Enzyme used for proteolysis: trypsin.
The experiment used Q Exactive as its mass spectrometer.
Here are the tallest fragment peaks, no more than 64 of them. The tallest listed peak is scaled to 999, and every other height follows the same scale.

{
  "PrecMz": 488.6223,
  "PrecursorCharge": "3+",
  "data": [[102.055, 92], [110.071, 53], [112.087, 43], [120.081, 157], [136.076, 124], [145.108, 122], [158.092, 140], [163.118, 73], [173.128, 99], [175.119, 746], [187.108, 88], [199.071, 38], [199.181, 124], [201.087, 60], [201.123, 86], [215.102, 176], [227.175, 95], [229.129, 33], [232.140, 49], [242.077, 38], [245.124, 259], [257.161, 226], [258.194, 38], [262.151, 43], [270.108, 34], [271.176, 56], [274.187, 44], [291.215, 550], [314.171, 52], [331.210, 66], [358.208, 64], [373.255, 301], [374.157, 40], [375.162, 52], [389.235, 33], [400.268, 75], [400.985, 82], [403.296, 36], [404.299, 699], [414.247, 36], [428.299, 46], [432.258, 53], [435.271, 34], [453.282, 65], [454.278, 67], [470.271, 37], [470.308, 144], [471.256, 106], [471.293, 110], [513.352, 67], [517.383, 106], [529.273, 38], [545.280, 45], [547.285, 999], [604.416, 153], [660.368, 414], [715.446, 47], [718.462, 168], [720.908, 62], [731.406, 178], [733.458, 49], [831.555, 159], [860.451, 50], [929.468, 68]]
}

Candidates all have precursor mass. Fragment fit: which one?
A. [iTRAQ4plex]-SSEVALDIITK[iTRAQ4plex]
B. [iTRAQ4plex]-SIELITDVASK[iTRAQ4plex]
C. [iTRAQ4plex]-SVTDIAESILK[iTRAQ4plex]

Best fit: C

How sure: firm, 99%
Annotated peaks:
y1 291.22
y2 404.30
y3 517.38
y4 604.42
y5 733.46
b1 232.14
b2 331.21
b3 432.26
b4 547.29
b5 660.37
b6 731.41
b7 860.45
y1-NH3 274.19
y5-H2O 715.45
b3-H2O 414.25
b4-H2O 529.27
b8-H2O 929.47
internal VT-CO 173.13
internal IL-CO 199.18
internal AE 201.09
internal VT 201.12
internal IL 227.18
internal IAE 314.17
immonium E 102.06
whole tag 145.11